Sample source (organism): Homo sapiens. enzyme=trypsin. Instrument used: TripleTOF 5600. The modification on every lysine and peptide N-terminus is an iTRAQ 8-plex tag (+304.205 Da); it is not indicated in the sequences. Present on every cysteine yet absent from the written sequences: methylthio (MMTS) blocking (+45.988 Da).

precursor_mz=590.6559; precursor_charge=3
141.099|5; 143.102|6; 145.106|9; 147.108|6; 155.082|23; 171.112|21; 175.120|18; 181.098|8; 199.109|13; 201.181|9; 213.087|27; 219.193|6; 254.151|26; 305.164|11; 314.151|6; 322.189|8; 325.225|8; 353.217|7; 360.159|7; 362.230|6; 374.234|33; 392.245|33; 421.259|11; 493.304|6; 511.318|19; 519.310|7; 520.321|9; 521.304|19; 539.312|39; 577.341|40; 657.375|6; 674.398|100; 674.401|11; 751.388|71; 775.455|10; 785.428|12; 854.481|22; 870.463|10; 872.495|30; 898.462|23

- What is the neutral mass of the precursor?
  By the relation M = (m/z − 1.00728) × 3, M is 1768.946 Da.

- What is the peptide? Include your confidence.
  {"SFPDFPTPGVVFR": "high"}

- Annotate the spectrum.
  155.08 [int(PG)]; 171.11 [int(PT-CO)]; 175.12 [y1]; 181.10 [int(PT-H2O)]; 199.11 [int(PT)]; 213.09 [int(PD)]; 254.15 [int(PGV)]; 305.16 [y2-NH3]; 322.19 [y2]; 353.22 [int(PGVV)]; 392.25 [b1]; 421.26 [y3]; 511.32 [a2]; 520.32 [y4]; 521.30 [b2-H2O]; 539.31 [b2]; 577.34 [y5]; 657.38 [y6-NH3]; 674.40 [y6]; 751.39 [b4]; 775.46 [y7]; 854.48 [y8-H2O]; 870.46 [a5]; 872.50 [y8]; 898.46 [b5]